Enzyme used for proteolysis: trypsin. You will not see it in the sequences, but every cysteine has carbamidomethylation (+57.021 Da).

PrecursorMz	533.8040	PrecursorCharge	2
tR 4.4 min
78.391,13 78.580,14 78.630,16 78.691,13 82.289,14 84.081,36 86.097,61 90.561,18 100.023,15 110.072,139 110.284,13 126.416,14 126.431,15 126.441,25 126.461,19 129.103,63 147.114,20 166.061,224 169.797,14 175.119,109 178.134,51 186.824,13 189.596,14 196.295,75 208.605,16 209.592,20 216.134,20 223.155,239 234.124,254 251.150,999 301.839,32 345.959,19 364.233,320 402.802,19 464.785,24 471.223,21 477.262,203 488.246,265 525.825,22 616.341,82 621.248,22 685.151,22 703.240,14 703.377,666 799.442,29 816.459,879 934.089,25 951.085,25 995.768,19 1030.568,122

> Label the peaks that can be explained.
- y1 +R, 175.119
- y4 +PSE, 488.246
- y5 +K, 616.341
- y6 +S, 703.377
- y7 +L, 816.459
- y8^2+ +H, 477.262
- b2 +LH, 251.150
- b3 +L, 364.233
- y4-NH3, 471.223
- a2, 223.155
- internal SK, 216.134
- imm(K-NH3), 84.081
- imm(L/I), 86.097
- imm(H), 110.072

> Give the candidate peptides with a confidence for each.
LHLSKPSER (almost certain, 99%)

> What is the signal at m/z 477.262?
For m/z 477.262, the assignment is y8^2+: the last 8 residues (HLSKPSER), charge 2+.

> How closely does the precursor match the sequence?
The calculated value is m/z 533.8038, and the resulting error is +0.3 ppm.

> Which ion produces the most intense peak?
Identity of m/z 251.150: b2 - the first 2 residues (LH), charge 1+.

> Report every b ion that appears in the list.
b2 and b3.